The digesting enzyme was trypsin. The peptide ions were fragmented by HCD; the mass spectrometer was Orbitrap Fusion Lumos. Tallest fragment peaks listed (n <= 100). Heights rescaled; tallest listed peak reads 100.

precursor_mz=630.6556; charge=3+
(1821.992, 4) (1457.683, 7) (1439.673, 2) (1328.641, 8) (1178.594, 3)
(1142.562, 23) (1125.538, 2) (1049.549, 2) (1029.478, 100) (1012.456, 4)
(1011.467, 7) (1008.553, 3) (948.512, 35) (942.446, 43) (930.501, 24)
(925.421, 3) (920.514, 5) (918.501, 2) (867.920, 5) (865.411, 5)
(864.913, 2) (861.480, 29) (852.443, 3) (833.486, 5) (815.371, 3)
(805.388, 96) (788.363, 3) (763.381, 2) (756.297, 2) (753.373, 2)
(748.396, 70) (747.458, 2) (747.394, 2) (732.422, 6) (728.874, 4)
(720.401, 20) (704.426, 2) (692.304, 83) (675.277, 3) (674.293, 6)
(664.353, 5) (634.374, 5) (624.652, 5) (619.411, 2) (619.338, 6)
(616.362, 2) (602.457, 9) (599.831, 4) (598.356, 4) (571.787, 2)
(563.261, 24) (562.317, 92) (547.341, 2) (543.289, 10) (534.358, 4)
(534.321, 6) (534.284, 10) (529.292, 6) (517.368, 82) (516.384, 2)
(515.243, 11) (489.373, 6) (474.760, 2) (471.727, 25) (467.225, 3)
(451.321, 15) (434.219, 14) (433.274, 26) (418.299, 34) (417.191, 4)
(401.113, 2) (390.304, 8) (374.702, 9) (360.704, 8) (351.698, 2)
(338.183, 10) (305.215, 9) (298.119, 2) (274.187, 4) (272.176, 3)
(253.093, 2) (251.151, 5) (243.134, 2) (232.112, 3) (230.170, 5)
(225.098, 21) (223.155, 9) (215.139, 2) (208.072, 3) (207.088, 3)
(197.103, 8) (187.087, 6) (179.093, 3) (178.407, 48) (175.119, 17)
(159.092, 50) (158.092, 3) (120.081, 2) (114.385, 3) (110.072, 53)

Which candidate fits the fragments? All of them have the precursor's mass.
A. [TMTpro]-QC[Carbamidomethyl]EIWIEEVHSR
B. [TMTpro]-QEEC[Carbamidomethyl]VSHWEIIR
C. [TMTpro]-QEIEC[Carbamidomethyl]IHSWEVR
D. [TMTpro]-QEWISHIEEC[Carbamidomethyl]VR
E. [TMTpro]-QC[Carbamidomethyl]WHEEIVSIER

Option D.

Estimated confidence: 99%
Labelled peaks: 1029.478 y8; 805.388 y6; 562.317 b2; 692.304 y5; 748.396 b3; 110.072 immonium H; 159.092 immonium W; 942.446 y7; 948.512 b5; 861.480 b4; 433.274 b1; 471.727 y7++; 930.501 b5-H2O; 563.261 y4; 1142.562 y9; 225.098 internal SH; 720.401 a3; 175.119 y1; 434.219 y3; 515.243 y8++; 543.289 b6++; 338.183 internal ISH; 534.284 b6-H2O++; 305.215 whole tag; 223.155 internal HI-CO; 197.103 internal SH-CO; 1328.641 y10; 1457.683 y11; 1011.467 y8-H2O; 534.321 a2; 674.293 y5-H2O; 251.151 internal HI; 664.353 b8++; 920.514 a5; 624.652 precursor-H2O+++; 833.486 a4; 599.831 b7++; 1012.456 y8-NH3; 274.187 y2; 417.191 y3-NH3; 728.874 b9++; 788.363 y6-NH3; 467.225 internal SHIE; 207.088 internal SH-H2O; 925.421 y7-NH3; 675.277 y5-NH3; 158.092 y1-NH3; 243.134 internal IE; 1439.673 y11-H2O; 215.139 internal IE-CO; 1125.538 y9-NH3; 571.787 y9++